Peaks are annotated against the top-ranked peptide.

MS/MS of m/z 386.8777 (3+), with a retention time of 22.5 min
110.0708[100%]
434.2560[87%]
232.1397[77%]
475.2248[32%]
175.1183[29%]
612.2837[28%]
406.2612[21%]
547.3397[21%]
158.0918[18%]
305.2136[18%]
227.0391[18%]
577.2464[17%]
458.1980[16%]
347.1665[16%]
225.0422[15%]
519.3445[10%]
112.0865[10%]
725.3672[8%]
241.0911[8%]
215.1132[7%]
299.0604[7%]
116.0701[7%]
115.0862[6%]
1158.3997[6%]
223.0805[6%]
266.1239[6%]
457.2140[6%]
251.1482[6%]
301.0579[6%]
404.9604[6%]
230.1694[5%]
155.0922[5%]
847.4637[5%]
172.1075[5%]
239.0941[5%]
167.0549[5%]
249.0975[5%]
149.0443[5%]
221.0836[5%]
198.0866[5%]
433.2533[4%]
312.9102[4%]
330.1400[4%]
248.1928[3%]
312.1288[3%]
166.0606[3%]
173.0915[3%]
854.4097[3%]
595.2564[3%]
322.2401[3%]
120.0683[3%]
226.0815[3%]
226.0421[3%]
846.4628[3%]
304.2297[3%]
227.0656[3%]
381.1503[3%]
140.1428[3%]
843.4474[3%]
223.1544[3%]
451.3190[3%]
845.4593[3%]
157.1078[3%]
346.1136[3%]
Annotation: 110.0708: imm H | 434.2560: b1 | 232.1397: y2 | 475.2248: y4 | 175.1183: y1 | 612.2837: y5 | 406.2612: a1 | 547.3397: b2 | 158.0918: y1-NH3 | 305.2136: intact tag | 458.1980: y4-NH3 | 347.1665: y3 | 519.3445: a2 | 112.0865: imm R-NH3 | 725.3672: y6 | 215.1132: y2-NH3 | 266.1239: HQ internal | 457.2140: y4-H2O | 251.1482: LH internal | 330.1400: y3-NH3 | 595.2564: y5-NH3 | 381.1503: HQD internal | 223.1544: LH-CO internal | 157.1078: y1-H2O
Suggested sequence: [+304.2071]-ELHQDGR
Probability: 99%
PTMs: a TMTpro tag on the N-terminus | Elemental formula: C42[13C]7H80N14[15N]2O16 | Monoisotopic mass: 1157.6114 Da | Precursor mass error: -0.1 ppm | Backbone bonds with an ion: 6 of 6 | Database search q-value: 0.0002 | Measured neutral mass: 1157.611 Da

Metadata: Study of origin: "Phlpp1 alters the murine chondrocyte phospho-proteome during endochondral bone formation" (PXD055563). This sample is of Mus musculus origin. Proteolysis was carried out with trypsin. Note that the instrument was Orbitrap Fusion Lumos.